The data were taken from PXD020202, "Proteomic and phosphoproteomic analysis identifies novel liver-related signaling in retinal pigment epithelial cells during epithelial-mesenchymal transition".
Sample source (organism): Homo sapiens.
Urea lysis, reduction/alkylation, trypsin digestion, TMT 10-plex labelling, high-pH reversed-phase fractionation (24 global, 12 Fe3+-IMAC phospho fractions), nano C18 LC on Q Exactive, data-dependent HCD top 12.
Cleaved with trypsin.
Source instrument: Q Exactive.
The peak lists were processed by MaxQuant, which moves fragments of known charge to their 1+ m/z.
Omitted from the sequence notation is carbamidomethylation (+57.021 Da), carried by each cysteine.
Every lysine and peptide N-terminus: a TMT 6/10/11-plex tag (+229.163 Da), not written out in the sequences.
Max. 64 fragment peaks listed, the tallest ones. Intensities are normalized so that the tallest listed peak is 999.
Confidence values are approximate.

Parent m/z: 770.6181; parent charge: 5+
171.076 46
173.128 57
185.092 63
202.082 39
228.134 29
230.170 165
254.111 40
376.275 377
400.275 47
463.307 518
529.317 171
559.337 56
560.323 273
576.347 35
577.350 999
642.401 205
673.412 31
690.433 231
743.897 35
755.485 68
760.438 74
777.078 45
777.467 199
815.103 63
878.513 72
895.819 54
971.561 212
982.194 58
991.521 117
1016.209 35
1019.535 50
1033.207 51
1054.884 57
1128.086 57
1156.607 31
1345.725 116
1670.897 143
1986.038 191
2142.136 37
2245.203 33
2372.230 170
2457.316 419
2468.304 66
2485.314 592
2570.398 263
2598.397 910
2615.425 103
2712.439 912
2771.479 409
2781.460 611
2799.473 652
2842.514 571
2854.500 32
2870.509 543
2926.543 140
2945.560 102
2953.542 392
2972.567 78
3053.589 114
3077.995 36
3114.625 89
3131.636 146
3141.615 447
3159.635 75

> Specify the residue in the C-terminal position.
Lysine [K].

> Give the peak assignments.
- internal NS, 202.082
- internal LN, 228.134
- cleaved tag, 230.170
- y1, 376.275
- b2, 400.275
- y2, 463.307
- b3, 529.317
- y3-H2O, 559.337
- y3-NH3, 560.323
- y3, 577.350
- b4, 642.401
- y4-NH3, 673.412
- y4, 690.433
- b5, 755.485
- y5-NH3, 760.438
- y5, 777.467
- y6, 878.513
- b7, 971.561
- b10, 1345.725
- b13, 1670.897
- b16, 1986.038
- b17, 2142.136
- b19, 2372.230
- a20, 2457.316
- b20-NH3, 2468.304
- b20, 2485.314
- a21, 2570.398
- b21, 2598.397
- b22, 2712.439
- a23, 2771.479
- b23-H2O, 2781.460
- b23, 2799.473
- a24, 2842.514
- b24, 2870.509
- b25-H2O, 2953.542
- a27, 3131.636
- b27-H2O, 3141.615
- b27, 3159.635

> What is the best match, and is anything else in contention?
GIEILTDMSRPVELSDRETLLNSATTSLNSK (99%)

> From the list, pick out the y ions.
y1, y2, y3, y4, y5 and y6.

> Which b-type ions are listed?
b2, b3, b4, b5, b7, b10, b13, b16, b17, b19, b20, b21, b22, b23, b24 and b27.

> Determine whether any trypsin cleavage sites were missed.
1 missed, following R17.